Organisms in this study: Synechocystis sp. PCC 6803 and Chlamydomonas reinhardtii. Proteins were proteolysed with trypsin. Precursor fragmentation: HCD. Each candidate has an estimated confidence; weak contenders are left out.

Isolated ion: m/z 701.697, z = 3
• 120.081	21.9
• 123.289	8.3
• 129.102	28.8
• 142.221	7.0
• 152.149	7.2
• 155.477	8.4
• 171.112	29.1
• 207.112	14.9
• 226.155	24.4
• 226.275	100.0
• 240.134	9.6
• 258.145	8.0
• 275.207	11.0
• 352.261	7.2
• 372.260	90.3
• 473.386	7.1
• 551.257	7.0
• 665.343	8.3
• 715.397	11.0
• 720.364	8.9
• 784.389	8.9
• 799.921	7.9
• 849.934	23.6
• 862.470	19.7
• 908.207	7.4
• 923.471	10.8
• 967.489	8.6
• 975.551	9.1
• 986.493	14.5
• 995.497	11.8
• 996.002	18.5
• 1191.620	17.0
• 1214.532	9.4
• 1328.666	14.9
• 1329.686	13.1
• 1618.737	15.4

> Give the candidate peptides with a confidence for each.
LGSFLEQHSELFEVDPKK (secure, 99%)

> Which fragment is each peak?
imm. F (120.081) | y1-H2O (129.102) | b2 (171.112) | int. PK (226.155) | b3-H2O (240.134) | b3 (258.145) | y2 (275.207) | y3 (372.260) | y6 (715.397) | y12-NH3^2 (720.364) | y13-H2O^2 (784.389) | y14^2 (849.934) | y7 (862.470) | y15^2 (923.471) | y8 (975.551) | y17-H2O^2 (986.493) | y17^2 (995.497) | y17^2 isotope (996.002) | y10 (1191.620)

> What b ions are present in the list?
b2 and b3.

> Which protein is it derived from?
Nucleoplasmin-like domain-containing protein (CHLRE_12g551050v5, A0A2K3D658, Chlamydomonas reinhardtii), residues 353 to 370.